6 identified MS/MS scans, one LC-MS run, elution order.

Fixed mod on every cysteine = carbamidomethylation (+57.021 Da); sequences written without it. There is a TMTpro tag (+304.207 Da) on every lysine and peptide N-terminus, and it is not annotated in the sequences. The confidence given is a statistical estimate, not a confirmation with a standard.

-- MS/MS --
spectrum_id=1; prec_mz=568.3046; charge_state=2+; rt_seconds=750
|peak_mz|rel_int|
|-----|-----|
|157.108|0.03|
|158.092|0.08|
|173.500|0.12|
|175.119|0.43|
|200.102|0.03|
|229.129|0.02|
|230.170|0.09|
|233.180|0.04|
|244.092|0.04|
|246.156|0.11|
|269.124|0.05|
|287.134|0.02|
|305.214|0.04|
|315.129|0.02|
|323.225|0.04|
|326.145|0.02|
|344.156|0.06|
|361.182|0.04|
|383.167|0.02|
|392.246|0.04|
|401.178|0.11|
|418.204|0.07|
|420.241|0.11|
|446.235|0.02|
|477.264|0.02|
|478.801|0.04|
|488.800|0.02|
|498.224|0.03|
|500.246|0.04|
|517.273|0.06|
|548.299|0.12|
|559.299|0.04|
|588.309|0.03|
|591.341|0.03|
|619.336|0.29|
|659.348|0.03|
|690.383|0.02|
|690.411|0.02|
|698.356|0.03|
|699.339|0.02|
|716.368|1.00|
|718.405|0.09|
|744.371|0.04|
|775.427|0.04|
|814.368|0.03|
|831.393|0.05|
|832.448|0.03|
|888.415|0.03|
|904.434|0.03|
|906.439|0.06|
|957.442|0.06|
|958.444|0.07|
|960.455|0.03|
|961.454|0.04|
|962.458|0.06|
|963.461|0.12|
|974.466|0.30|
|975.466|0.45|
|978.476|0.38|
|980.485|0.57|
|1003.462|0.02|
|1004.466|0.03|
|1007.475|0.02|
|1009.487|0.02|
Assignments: y1 (175.119); y3 (361.182); y4 (418.204); y5 (517.273); y6 (588.309); y7 (659.348); y8 (716.368); b1 (420.241); b2 (477.264); b3 (548.299); b4 (619.336); b5 (718.405); b6 (775.427); b7 (832.448); y1-H2O (157.108); y1-NH3 (158.092); y2-NH3 (287.134); y3-NH3 (344.156); y4-NH3 (401.178); y5-NH3 (500.246); y8-H2O (698.356); y8-NH3 (699.339); a1 (392.246); a4 (591.341); a5 (690.411); prec-H2O++ (559.299); internal-GAA (200.102); internal-GGE (244.092); whole tag (305.214)
ID: DGAAVGGER
Conf.: almost certain
Calculated monoisotopic mass: 1134.5954 Da; Neutral mass: 1134.595 Da

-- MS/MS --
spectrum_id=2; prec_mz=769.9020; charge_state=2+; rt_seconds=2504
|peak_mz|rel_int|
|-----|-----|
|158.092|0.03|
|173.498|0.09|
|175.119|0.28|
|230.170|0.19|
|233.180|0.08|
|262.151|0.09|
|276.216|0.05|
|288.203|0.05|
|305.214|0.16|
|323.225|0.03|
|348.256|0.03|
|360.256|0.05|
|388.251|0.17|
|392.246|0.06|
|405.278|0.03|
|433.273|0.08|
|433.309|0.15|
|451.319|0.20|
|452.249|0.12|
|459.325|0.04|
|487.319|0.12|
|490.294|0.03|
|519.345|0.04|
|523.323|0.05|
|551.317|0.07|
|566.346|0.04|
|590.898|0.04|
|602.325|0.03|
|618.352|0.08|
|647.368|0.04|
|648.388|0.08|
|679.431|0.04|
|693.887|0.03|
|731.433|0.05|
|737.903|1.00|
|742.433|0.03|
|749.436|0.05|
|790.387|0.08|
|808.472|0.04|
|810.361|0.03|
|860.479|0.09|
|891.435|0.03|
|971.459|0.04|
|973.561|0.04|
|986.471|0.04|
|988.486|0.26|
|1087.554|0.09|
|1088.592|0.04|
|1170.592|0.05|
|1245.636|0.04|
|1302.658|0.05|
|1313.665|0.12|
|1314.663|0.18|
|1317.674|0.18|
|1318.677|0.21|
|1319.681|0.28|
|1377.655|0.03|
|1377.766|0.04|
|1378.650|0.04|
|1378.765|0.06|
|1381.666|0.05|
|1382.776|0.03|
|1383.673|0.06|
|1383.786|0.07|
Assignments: y1 (175.119); y6 (602.325); y8 (790.387); y9 (891.435); y10 (988.486); y11 (1087.554); b1 (452.249); b2 (551.317); y1-NH3 (158.092); y10-NH3 (971.459); b2-CH4SO (487.319); a2 (523.323); prec-CH4SO++ (737.903); whole tag (305.214)
ID: M[Oxidation]VPTGMGAGLER
Conf.: almost certain
Calculated monoisotopic mass: 1537.7917 Da; Species: Rattus norvegicus; Neutral mass: 1537.789 Da

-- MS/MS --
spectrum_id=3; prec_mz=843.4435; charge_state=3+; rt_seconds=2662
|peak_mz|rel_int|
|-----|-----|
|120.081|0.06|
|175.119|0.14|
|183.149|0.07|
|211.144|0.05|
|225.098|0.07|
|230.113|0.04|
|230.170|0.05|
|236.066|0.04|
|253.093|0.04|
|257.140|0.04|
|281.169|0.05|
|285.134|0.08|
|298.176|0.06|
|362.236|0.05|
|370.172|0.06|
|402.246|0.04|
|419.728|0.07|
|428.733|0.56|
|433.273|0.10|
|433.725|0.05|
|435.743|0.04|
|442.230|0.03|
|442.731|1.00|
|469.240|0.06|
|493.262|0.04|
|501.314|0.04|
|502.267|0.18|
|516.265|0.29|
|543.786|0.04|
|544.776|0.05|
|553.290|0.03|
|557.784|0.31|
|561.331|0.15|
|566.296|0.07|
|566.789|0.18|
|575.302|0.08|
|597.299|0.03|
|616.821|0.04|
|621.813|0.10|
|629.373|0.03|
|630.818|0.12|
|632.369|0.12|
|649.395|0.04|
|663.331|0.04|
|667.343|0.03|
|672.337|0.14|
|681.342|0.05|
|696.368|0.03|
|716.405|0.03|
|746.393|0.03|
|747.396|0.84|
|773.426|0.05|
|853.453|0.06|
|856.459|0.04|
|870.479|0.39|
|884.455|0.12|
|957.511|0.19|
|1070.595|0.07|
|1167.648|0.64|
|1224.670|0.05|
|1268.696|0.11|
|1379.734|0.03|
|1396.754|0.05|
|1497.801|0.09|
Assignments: y1 (175.119); y3 (402.246); y4 (501.314); y5 (629.373); y6 (716.405); y7 (773.426); y8 (870.479); y8++ (435.743); y9 (957.511); y10 (1070.595); y11 (1167.648); y12 (1268.696); y13 (1396.754); y14 (1497.801); b1 (362.236); b2 (433.273); b3 (561.331); b4 (632.369); b5 (747.396); b6 (884.455); b6++ (442.731); b7++ (516.265); b8++ (566.789); b9++ (630.818); b10++ (681.342); y8-NH3 (853.453); y13-NH3 (1379.734); b6-H2O++ (433.725); b8-H2O++ (557.784); b9-H2O++ (621.813); b10-H2O++ (672.337); a6 (856.459); internal-PL-CO (183.149); internal-PL (211.144); internal-DH-CO (225.098); internal-TQ (230.113); internal-DH (253.093); internal-HF-CO (257.140); internal-HF (285.134); internal-PLS (298.176); internal-PGSQ (370.172); internal-PGSQV (469.240); internal-PGSQVQ (597.299); Imm-F (120.081)
ID: GAQADHFTQTPLSPGSQVQVR
Conf.: almost certain
Calculated monoisotopic mass: 2527.3104 Da; Species: Rattus norvegicus; Neutral mass: 2527.309 Da

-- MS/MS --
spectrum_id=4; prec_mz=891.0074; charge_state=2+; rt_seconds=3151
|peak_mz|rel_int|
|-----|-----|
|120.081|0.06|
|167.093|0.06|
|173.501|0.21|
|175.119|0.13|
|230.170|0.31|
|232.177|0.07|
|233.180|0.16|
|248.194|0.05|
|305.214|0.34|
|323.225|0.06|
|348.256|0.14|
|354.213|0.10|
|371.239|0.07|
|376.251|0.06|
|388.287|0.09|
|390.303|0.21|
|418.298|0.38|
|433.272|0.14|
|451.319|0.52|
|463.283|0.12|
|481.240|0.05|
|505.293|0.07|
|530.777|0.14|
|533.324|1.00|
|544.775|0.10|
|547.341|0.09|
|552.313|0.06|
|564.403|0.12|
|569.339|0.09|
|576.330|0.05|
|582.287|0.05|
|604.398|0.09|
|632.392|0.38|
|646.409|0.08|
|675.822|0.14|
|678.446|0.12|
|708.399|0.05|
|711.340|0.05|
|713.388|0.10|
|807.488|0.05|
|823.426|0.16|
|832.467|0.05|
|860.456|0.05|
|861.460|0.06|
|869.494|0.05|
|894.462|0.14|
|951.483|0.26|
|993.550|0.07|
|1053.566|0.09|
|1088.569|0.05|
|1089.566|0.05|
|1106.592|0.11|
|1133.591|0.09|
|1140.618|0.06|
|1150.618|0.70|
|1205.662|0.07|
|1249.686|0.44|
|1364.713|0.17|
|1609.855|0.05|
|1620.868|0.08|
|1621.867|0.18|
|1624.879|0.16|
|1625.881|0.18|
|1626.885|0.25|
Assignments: y1 (451.319); b1 (376.251); b2 (505.293); b3 (576.330); b4 (713.388); b5 (860.456); b7 (1088.569); a1 (348.256); a5 (832.467); Imm-F (120.081); whole tag (305.214); b7 isotope (1089.566)
ID: AEAHFVELEK
Conf.: highly likely
Calculated monoisotopic mass: 1780.0016 Da; Species: Rattus norvegicus; Neutral mass: 1780.000 Da

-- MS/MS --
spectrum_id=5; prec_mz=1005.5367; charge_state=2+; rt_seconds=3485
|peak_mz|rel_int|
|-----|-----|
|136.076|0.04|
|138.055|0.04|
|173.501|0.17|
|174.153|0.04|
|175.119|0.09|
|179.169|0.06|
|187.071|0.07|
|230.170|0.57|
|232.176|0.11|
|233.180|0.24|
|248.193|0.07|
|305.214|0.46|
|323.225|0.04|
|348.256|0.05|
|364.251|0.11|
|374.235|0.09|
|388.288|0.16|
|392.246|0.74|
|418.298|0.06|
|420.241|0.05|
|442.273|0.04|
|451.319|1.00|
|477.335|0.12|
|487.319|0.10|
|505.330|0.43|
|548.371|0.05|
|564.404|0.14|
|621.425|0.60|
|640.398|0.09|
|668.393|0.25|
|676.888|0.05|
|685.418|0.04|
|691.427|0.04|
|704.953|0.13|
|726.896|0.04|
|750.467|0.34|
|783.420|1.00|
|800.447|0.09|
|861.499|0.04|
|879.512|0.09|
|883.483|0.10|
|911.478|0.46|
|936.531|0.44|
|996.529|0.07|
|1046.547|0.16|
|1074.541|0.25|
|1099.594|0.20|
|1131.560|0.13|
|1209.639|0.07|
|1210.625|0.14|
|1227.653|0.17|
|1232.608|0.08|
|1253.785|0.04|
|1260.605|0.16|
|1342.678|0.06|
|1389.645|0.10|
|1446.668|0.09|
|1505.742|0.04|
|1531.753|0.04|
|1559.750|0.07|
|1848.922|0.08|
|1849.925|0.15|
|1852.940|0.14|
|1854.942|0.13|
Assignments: y1 (451.319); y2 (564.404); y3 (621.425); y4 (750.467); y5 (879.512); y6 (936.531); y7 (1099.594); y8 (1227.653); y9 (1342.678); y10 (1505.742); b1 (392.246); b2 (505.330); b3 (668.393); b4 (783.420); b5 (911.478); b6 (1074.541); b7 (1131.560); b8 (1260.605); b9 (1389.645); b10 (1446.668); b11 (1559.750); y5-H2O (861.499); y8-H2O (1209.639); y8-NH3 (1210.625); b2-H2O (487.319); a1 (364.251); a2 (477.335); a3 (640.398); a5 (883.483); a6 (1046.547); a8 (1232.608); a11 (1531.753); prec-H2O++ (996.529); internal-GE (187.071); Imm-Y (136.076); whole tag (305.214)
ID: SLYDQYGEEGLK
Conf.: almost certain
Calculated monoisotopic mass: 2009.0603 Da; Species: Rattus norvegicus; Neutral mass: 2009.059 Da

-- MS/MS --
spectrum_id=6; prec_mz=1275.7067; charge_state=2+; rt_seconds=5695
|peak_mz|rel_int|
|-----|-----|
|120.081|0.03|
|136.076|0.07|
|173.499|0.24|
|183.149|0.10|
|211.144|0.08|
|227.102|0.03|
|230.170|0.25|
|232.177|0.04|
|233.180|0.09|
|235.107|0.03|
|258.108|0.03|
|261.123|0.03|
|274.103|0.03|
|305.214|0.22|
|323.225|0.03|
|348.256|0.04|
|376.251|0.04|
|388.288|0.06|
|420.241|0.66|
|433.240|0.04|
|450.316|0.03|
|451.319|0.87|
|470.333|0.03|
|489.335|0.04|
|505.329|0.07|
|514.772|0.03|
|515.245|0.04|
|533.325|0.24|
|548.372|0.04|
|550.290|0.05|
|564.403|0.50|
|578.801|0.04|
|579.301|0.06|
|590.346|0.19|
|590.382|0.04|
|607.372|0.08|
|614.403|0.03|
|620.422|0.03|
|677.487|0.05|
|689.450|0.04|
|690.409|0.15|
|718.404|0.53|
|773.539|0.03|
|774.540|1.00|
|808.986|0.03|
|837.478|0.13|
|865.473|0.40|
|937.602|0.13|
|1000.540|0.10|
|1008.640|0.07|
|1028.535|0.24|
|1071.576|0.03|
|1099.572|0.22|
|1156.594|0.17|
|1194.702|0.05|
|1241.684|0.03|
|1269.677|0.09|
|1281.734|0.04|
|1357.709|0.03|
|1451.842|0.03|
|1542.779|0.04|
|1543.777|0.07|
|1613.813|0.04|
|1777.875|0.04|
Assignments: y1 (451.319); y2 (564.403); y3 (677.487); y4 (774.540); y5 (937.602); y6 (1008.640); y8 (1194.702); y9 (1281.734); y11 (1451.842); b1 (420.241); b2 (533.325); b3 (590.346); b4 (718.404); b5 (865.473); b6 (1028.535); b7 (1099.572); b8 (1156.594); b9 (1269.677); b12 (1542.779); b13 (1613.813); y16-H2O++ (1000.540); a2 (505.329); a4 (690.409); a5 (837.478); a7 (1071.576); a9 (1241.684); internal-PI-CO (183.149); internal-PI (211.144); internal-YA (235.107); internal-GEA (258.108); internal-YP (261.123); internal-SGE (274.103); Imm-F (120.081); Imm-Y (136.076); whole tag (305.214)
ID: DLGQFYAGLSGEAYPIIK
Conf.: almost certain
Calculated monoisotopic mass: 2549.4027 Da; Species: Rattus norvegicus; Neutral mass: 2549.399 Da

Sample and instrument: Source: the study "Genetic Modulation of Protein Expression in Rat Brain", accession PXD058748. Origin (species): Rattus norvegicus. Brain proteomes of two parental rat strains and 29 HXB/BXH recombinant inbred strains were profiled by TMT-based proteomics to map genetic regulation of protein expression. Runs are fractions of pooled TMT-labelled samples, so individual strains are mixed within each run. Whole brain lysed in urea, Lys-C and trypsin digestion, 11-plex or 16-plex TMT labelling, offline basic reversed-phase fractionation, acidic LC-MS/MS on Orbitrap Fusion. Digestion: trypsin. For these measurements the instrument was Orbitrap Fusion and fragmentation was done by HCD.